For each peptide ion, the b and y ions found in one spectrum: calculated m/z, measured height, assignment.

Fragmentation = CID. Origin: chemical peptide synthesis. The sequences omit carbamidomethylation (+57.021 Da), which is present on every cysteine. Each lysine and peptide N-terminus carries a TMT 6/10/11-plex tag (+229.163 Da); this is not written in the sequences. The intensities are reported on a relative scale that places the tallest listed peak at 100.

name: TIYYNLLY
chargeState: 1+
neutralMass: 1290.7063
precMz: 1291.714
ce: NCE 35
444.30 = 10 b2
607.37 = 25 b3
770.43 = 28 b4
884.47 = 78 b5
997.56 = 100 b6
1110.64 = 43 b7

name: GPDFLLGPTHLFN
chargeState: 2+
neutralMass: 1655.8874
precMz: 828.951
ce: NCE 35
393.21 = 1 y3
499.27 = 22 b3
506.28 = 3 y9++
530.27 = 4 y4
632.85 = 67 b10++
646.34 = 4 b4
689.39 = 100 b11++
728.37 = 4 y6
759.42 = 13 b5
762.92 = 83 b12++
785.39 = 13 y7
872.51 = 28 b6
898.48 = 4 y8
929.53 = 16 b7
1011.56 = 1 y9
1026.58 = 3 b8
1127.63 = 15 b9
1158.63 = 10 y10
1264.69 = 3 b10

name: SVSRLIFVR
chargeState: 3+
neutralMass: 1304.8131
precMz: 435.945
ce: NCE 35
175.12 = 43 y1
211.13 = 1 y3++
267.67 = 3 y4++
274.19 = 9 y2
317.20 = 8 b1
330.21 = 65 b4++
386.75 = 12 b5++
402.27 = 4 y6++
416.27 = 49 b2
421.26 = 74 y3
443.29 = 22 b6++
445.78 = 3 y7++
495.32 = 8 y8++
503.30 = 27 b3
516.82 = 100 b7++
534.34 = 48 y4
566.36 = 87 b8++
647.42 = 51 y5
885.57 = 1 b6
1032.64 = 5 b7

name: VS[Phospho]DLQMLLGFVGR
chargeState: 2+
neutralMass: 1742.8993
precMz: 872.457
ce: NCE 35
329.24 = 11 b1
331.21 = 4 y3
478.28 = 4 y4
496.24 = 5 b2
535.30 = 28 y5
611.26 = 33 b3
624.84 = 2 y11++
648.38 = 24 y6
708.34 = 3 y12++
724.35 = 13 b4
761.47 = 19 y7
852.41 = 18 b5
892.51 = 24 y8
983.45 = 13 b6
1020.57 = 21 y9
1096.53 = 13 b7
1133.65 = 100 y10
1209.62 = 16 b8
1248.68 = 37 y11
1266.64 = 5 b9
1413.71 = 6 b10
1415.68 = 7 y12
1512.77 = 4 b11
1569.79 = 2 b12

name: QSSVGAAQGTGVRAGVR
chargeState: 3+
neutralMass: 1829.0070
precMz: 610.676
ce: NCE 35
175.12 = 6 y1
279.68 = 1 y5++
331.21 = 7 y3
357.72 = 4 y7++
358.23 = 22 b1
402.25 = 13 y4
408.25 = 1 y8++
436.76 = 4 y9++
445.26 = 9 b2
500.79 = 9 y10++
532.29 = 17 b3
536.30 = 10 y11++
558.35 = 4 y5
571.82 = 6 y12++
600.33 = 22 y13++
631.36 = 16 b4
649.87 = 9 y14++
657.42 = 1 y6
688.38 = 33 b5
693.38 = 19 y15++
714.44 = 13 y7
736.90 = 83 y16++
750.41 = 4 b14++
759.42 = 36 b6
778.92 = 33 b15++
815.48 = 38 y8
828.45 = 100 b16++
830.46 = 29 b7
872.51 = 4 y9
958.52 = 7 b8
1000.56 = 1 y10
1015.54 = 3 b9
1116.58 = 1 b10

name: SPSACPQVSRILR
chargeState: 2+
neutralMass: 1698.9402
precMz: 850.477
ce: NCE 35
317.20 = 32 b1
401.29 = 8 y3
484.80 = 4 y8++
501.29 = 12 b3
572.32 = 16 b4
644.42 = 8 y5
650.34 = 20 b10++
692.38 = 56 y12++
706.88 = 24 b11++
732.35 = 48 b5
743.49 = 8 y6
763.42 = 56 b12++
829.41 = 100 b6
957.47 = 16 b7
968.60 = 24 y8
1056.53 = 12 b8
1128.63 = 8 y9
1143.57 = 8 b9
1199.67 = 4 y10
1286.70 = 4 y11
1299.67 = 8 b10
1383.75 = 24 y12
1525.84 = 48 b12

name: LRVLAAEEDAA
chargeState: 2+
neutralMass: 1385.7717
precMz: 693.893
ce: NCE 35
391.78 = 1 b5++
427.29 = 2 b6++
491.82 = 8 b7++
556.34 = 9 b8++
605.24 = 3 y6
613.85 = 100 b9++
649.37 = 30 b10++
711.51 = 2 b4
782.54 = 2 b5
853.58 = 3 b6
982.62 = 4 b7
1111.67 = 2 b8
1226.69 = 2 b9

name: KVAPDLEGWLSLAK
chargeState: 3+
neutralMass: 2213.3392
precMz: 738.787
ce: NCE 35
280.70 = 1 y3++
294.22 = 1 b1++
343.75 = 10 b2++
376.28 = 35 y1
379.27 = 7 b3++
447.31 = 37 y2
473.80 = 5 y6++
485.31 = 33 b5++
541.85 = 6 b6++
560.40 = 25 y3
587.43 = 3 b1
606.37 = 31 b7++
634.88 = 30 b8++
647.43 = 72 y4
686.50 = 4 b2
727.92 = 32 b9++
729.41 = 7 y11++
757.53 = 9 b3
760.51 = 29 y5
784.47 = 100 b10++
814.47 = 3 y13++
827.98 = 48 b11++
854.59 = 2 b4
884.52 = 16 b12++
920.04 = 24 b13++
946.59 = 4 y6
969.61 = 3 b5
1003.61 = 10 y7
1082.70 = 2 b6
1132.66 = 2 y8
1211.74 = 4 b7
1245.74 = 7 y9
1268.76 = 5 b8
1454.84 = 1 b9
1457.82 = 2 y11